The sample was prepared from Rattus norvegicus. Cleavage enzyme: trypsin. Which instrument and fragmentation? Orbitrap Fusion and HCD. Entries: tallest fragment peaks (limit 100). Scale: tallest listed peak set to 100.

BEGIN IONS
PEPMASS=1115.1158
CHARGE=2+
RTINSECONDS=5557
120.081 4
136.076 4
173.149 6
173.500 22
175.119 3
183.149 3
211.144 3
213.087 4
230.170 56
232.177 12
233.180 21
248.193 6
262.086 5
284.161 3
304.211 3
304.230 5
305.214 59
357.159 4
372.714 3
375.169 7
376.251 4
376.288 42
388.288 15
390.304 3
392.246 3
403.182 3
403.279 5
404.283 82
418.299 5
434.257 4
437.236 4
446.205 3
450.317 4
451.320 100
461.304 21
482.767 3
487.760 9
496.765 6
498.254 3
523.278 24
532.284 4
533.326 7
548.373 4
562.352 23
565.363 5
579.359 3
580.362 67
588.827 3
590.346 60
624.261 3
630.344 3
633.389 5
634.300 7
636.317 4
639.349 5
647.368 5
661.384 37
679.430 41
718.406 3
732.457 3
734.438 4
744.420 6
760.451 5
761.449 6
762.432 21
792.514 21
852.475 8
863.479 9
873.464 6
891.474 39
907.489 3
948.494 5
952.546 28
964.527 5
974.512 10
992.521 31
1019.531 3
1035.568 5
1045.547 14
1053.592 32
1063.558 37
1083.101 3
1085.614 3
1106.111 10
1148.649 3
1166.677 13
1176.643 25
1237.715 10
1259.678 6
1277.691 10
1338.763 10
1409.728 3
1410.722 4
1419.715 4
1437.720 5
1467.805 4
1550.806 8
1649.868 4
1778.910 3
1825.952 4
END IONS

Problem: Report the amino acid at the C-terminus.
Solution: Lysine (K)

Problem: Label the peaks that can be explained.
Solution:
- y_1 +K[TMTpro], 451.32
- y_2 +E, 580.36
- y_3 +V, 679.43
- y_4 +L, 792.51
- y_5 +C[Carbamidomethyl], 952.55
- y_6 +T, 1053.59
- y_7 +L, 1166.68
- y_8 +A, 1237.72
- y_9 +T, 1338.76
- y_10 +E, 1467.81
- y_14, 1825.95
- b_1 +[TMTpro]-V, 404.28
- b_2 +G, 461.30
- b_3 +E, 590.35
- b_4 +A, 661.38
- b_5 +T, 762.43
- b_6 +E, 891.47
- b_7 +T, 992.52
- b_8 +A, 1063.56
- b_9 +L, 1176.64
- b_10 +T, 1277.69
- b_11 +C[Carbamidomethyl], 1437.72
- b_12 +L, 1550.81
- b_13 +V, 1649.87
- b_14 +E, 1778.91
- b_5-H2O, 744.42
- b_6-H2O, 873.46
- b_7-H2O, 974.51
- b_8-H2O, 1045.55
- b_10-H2O, 1259.68
- b_11-H2O, 1419.72
- a_1, 376.29
- a_3, 562.35
- a_4, 633.39
- a_5, 734.44
- a_6, 863.48
- a_7, 964.53
- a_8, 1035.57
- a_9, 1148.65
- a_11, 1409.73
- precursor-H2O++, 1106.11
- int(TC[Carbamidomethyl]), 262.09
- int(LTC[Carbamidomethyl]-H2O), 357.16
- int(LTC[Carbamidomethyl]), 375.17
- int(ATET), 403.18
- int(ALTC[Carbamidomethyl]), 446.21
- tag ion, 305.21
- a_11 iso1, 1410.72

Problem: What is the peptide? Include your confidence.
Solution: [TMTpro]-VGEATETALTC[Carbamidomethyl]LVEK[TMTpro]
Confidence: high, 99%

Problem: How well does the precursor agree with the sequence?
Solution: The calculated m/z equals 1115.1182; accordingly, the error equals -2.2 ppm.

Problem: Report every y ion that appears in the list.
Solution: y1, y2, y3, y4, y5, y6, y7, y8, y9, y10 and y14.